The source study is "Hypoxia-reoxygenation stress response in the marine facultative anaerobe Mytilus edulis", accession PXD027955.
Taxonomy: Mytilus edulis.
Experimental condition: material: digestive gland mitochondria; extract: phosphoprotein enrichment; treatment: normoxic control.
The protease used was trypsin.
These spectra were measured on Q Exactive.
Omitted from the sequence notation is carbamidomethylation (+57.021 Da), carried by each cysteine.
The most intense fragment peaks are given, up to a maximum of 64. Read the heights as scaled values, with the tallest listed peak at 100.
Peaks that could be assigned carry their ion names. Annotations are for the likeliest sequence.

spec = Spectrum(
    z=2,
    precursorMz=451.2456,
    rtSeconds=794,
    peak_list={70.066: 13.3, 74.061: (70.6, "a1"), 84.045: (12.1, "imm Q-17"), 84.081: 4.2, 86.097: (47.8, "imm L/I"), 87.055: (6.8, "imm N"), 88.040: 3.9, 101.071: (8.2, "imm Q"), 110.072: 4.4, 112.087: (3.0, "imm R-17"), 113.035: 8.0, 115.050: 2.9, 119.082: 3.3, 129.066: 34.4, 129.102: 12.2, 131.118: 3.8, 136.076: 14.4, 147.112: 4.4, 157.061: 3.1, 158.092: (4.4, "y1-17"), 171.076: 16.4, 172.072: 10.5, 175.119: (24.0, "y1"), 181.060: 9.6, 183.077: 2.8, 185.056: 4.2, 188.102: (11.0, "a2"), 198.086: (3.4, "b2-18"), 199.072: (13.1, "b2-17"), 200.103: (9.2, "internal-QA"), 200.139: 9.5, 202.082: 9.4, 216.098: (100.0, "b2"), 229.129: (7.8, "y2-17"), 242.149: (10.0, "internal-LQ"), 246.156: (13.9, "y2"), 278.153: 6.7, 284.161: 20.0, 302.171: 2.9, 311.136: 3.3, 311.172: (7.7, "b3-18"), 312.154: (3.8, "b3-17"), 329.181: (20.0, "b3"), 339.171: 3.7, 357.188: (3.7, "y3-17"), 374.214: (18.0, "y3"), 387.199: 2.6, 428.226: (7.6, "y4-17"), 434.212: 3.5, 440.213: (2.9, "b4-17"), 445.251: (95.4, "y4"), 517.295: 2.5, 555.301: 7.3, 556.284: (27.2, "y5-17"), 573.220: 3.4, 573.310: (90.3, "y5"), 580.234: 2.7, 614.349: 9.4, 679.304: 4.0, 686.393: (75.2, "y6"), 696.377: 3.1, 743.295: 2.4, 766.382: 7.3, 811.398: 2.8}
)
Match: TNLQAQAR
How sure: 99%
Mods: none; Elemental formula: C36H64N14O13; Precursor mass error: -1.2 ppm; Explained intensity: 73%; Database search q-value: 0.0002; From protein: GST (MEDL_23377, A0A8S3RSB2); Neutral mass: 900.477 Da